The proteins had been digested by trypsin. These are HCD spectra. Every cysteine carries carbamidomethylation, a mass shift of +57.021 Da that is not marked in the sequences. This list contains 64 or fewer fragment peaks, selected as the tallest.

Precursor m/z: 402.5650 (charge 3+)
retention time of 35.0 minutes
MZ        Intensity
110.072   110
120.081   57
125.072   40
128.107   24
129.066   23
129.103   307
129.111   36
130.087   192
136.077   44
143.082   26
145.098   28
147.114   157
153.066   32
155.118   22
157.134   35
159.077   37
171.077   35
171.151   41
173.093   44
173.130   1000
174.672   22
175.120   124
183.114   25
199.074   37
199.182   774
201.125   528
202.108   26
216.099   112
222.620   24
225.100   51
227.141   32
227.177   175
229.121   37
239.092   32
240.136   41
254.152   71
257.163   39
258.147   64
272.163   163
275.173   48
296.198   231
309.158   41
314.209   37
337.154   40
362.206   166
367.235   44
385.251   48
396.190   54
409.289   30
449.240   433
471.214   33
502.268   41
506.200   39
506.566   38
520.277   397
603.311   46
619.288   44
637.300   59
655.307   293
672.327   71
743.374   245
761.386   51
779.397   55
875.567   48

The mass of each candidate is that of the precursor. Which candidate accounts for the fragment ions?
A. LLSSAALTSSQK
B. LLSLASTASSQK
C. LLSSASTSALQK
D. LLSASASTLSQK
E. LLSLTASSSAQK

B. Ion matches (b and y): 6 for A, 8 for B, 4 for C, 6 for D and 6 for E.

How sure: near certain, 99%
Interpreted peaks:
147.114,y1
275.173,y2
362.206,y3
449.240,y4
520.277,y5
779.397,y8
227.177,b2
314.209,b3
129.103,y1-H2O
130.087,y1-NH3
257.163,y2-H2O
258.147,y2-NH3
173.093,y3-NH3^2
502.268,y5-H2O
603.311,y6-H2O
761.386,y8-H2O
296.198,b3-H2O
409.289,b4-H2O
199.182,a2
159.077,internal AS
173.130,internal LS-CO
183.114,internal LS-H2O
201.125,internal LS
216.099,internal SQ
254.152,internal SLA-H2O
272.163,internal SLA